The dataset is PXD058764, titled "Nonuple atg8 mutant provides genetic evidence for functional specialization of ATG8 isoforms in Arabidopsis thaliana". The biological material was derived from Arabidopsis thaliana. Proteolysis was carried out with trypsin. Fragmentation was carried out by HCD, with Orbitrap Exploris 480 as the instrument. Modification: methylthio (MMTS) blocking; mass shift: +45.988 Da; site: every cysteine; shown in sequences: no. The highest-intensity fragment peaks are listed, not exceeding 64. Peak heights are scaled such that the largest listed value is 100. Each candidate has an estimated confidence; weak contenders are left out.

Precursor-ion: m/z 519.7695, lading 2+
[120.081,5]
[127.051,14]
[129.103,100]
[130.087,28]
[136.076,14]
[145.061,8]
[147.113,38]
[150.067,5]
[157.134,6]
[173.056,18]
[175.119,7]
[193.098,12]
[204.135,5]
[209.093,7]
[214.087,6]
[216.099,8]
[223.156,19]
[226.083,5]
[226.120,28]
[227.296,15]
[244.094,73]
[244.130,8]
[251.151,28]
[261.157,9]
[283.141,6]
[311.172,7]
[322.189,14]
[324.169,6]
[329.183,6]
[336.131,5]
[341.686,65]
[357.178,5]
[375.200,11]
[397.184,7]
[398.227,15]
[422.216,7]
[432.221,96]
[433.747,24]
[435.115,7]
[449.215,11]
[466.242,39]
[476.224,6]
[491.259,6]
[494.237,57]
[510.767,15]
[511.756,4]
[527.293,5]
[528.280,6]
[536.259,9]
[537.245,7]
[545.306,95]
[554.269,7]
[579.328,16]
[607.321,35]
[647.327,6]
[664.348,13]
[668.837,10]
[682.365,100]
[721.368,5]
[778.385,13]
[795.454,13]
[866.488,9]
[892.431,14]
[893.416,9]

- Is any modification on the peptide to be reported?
  Negative.

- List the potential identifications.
  1. GDALHIGGGNK	99%

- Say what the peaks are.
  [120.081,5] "unassigned"
[127.051,14] "unassigned"
[129.103,100] "y1-H2O"
[130.087,28] "y1-NH3"
[136.076,14] "unassigned"
[145.061,8] "a2"
[147.113,38] "y1"
[150.067,5] "unassigned"
[157.134,6] "unassigned"
[173.056,18] "b2"
[175.119,7] "unassigned"
[193.098,12] "unassigned"
[204.135,5] "unassigned"
[209.093,7] "unassigned"
[214.087,6] "unassigned"
[216.099,8] "a3"
[223.156,19] "int(LH-CO)"
[226.083,5] "b3-H2O"
[226.120,28] "unassigned"
[227.296,15] "unassigned"
[244.094,73] "b3"
[244.130,8] "y2-NH3"
[251.151,28] "int(LH)"
[261.157,9] "y2"
[283.141,6] "unassigned"
[311.172,7] "unassigned"
[322.189,14] "int(ALH)"
[324.169,6] "unassigned"
[329.183,6] "a4"
[336.131,5] "unassigned"
[341.686,65] "y7^2+"
[357.178,5] "b4"
[375.200,11] "y4"
[397.184,7] "unassigned"
[398.227,15] "y8^2+"
[422.216,7] "unassigned"
[432.221,96] "y5"
[433.747,24] "y9^2+"
[435.115,7] "unassigned"
[449.215,11] "unassigned"
[466.242,39] "a5"
[476.224,6] "b5-H2O"
[491.259,6] "y10^2+"
[494.237,57] "b5"
[510.767,15] "precursor-H2O^2+"
[511.756,4] "unassigned"
[527.293,5] "unassigned"
[528.280,6] "y6-NH3"
[536.259,9] "unassigned"
[537.245,7] "unassigned"
[545.306,95] "y6"
[554.269,7] "unassigned"
[579.328,16] "a6"
[607.321,35] "b6"
[647.327,6] "unassigned"
[664.348,13] "b7"
[668.837,10] "unassigned"
[682.365,100] "y7"
[721.368,5] "b8"
[778.385,13] "b9"
[795.454,13] "y8"
[866.488,9] "y9"
[892.431,14] "b10"
[893.416,9] "unassigned"

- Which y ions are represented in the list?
  y1, y2, y4, y5, y6, y7, y8, y9 and y10.

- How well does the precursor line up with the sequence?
  By calculation the m/z is 519.7700, which means an error of -0.9 ppm.

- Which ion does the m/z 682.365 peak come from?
  m/z 682.365, ion y7, the last 7 residues (HIGGGNK), charge 1+.

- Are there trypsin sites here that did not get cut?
  There are none.